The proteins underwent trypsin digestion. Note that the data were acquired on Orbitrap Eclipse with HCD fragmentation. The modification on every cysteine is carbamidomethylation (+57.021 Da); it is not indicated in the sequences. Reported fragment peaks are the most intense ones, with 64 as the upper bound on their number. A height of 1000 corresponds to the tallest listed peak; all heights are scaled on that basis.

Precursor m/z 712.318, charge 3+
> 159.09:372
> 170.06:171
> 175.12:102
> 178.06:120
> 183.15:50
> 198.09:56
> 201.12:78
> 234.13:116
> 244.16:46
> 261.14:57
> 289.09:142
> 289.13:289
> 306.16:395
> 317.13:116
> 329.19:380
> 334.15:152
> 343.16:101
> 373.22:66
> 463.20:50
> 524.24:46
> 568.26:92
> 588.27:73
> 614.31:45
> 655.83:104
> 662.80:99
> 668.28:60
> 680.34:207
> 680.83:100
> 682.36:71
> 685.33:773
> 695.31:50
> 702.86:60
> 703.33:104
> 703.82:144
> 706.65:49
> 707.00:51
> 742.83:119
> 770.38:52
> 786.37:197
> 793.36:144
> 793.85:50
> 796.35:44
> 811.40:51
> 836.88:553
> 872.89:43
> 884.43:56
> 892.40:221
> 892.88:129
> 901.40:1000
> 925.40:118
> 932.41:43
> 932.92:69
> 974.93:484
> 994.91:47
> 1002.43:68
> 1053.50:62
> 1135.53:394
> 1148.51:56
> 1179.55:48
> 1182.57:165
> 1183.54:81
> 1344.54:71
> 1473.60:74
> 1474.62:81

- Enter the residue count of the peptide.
  19 amino acid residues.

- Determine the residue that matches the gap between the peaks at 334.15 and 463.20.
  The gap amounts to 129.05; the matching residue is glutamate (E) at residue mass 129.04.

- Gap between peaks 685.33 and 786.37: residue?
  The separation is 101.04, consistent with threonine (T) at residue mass 101.05.

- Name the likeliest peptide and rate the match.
  * WFESTDSRNPETPSGDGPR (99%)

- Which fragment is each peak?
  y1 175.12
y3 329.19
y6 588.27
y7 685.33
y7²⁺ 343.16
y8 786.37
y14²⁺ 742.83
y15²⁺ 793.36
y16²⁺ 836.88
y17²⁺ 901.40
y18²⁺ 974.93
b2 334.15
b3 463.20
y17-H2O²⁺ 892.40
y17-NH3²⁺ 892.88
a2 306.16
prec-NH3³⁺ 706.65
immonium W 159.09

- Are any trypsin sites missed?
  Yes; the enzyme missed 1, after R8.

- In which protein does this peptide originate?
  TRIO and F-actin binding protein (Triobp, A0A8C2MDZ2), residues 1615 to 1633.

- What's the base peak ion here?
  The peak at m/z 901.40 is y17²⁺: the last 17 residues (ESTDSRNPETPSGDGPR), charge 2+.